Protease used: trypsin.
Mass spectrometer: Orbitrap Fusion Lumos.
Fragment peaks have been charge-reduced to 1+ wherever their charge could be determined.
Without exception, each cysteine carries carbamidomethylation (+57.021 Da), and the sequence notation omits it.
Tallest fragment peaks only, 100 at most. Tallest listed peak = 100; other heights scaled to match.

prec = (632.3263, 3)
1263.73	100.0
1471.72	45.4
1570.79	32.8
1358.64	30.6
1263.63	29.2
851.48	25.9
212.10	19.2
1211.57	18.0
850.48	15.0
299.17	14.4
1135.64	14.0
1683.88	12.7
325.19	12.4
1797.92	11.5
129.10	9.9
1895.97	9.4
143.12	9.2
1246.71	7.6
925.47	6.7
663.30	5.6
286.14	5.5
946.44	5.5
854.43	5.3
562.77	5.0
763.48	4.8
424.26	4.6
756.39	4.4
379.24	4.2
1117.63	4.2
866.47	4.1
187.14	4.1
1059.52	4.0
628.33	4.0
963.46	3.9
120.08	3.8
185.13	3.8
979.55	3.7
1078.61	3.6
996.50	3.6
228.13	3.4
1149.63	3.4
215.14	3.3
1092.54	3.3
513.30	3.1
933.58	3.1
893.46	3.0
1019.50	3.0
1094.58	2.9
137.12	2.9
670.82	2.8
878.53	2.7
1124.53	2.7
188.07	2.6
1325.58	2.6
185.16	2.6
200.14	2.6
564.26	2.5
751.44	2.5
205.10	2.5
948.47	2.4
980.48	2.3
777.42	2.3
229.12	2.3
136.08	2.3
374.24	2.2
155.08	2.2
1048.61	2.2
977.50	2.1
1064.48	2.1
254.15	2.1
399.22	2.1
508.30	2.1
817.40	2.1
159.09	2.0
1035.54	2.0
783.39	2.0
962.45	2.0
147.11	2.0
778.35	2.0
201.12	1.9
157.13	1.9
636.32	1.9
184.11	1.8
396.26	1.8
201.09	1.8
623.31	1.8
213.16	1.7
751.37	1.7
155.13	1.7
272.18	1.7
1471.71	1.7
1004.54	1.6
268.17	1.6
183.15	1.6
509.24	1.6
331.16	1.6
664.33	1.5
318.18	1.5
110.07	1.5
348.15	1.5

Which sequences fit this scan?
#1 PNIVLFSGSSHQDLSQR[Label:13C(6)15N(4)] 0.99

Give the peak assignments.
{"110.07": "immonium H", "120.08": "immonium F", "184.11": "a2", "185.13": "y1", "212.10": "b2", "325.19": "b3", "396.26": "a4", "424.26": "b4", "513.30": "y4", "562.77": "y10²⁺", "628.33": "y5", "670.82": "y12-H2O²⁺", "756.39": "y6", "783.39": "b15-NH3²⁺", "893.46": "y7", "963.46": "y8-NH3", "980.48": "y8", "1124.53": "y10", "1211.57": "y11", "1358.64": "y12", "1471.71": "y13", "1570.79": "y14", "1683.88": "y15", "1797.92": "y16"}

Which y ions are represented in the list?
y1, y4, y5, y6, y7, y8, y10, y11, y12, y13, y14, y15 and y16.